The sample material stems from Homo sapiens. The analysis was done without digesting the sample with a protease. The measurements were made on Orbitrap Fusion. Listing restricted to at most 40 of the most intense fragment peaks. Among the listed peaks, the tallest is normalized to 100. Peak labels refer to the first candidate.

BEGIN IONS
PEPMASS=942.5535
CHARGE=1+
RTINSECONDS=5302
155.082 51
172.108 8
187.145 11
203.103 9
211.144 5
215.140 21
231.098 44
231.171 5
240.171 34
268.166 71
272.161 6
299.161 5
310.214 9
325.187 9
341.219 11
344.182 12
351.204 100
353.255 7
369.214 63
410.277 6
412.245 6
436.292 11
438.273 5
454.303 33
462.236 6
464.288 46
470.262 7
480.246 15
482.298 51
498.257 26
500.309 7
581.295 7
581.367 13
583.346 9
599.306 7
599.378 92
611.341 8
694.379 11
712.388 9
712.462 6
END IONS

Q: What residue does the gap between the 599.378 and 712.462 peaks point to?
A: Spacing 113.084 -> leucine or isoleucine (L/I), residue mass 113.084.

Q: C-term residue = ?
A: Valine (V)

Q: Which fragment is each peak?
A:
y6 599.38
int(IPG) 268.17
int(PGIT) 369.21
int(PGITL) 482.30
b2 231.10
b5 498.26
b5-H2O 480.25
y6-H2O 581.37
b3 344.18
b7-H2O 694.38
a2 203.10
a6 583.35
b7 712.39
b6 611.34
a5 470.26
y7 712.46
int(GIT) 272.16
y2 231.17

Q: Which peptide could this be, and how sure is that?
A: TEIPGITLV (confidence 0.99)

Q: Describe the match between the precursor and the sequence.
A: We calculate m/z 942.5506, so the error is +3.1 ppm.

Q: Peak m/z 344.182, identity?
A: The identity of the m/z 344.182 peak is b3: the first 3 residues (TEI), charge 1+.

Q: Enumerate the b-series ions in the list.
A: b2, b3, b5, b6 and b7.

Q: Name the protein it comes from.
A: Gamma-secretase-activating protein (GSAP, A4D1B5), residues 497 to 505.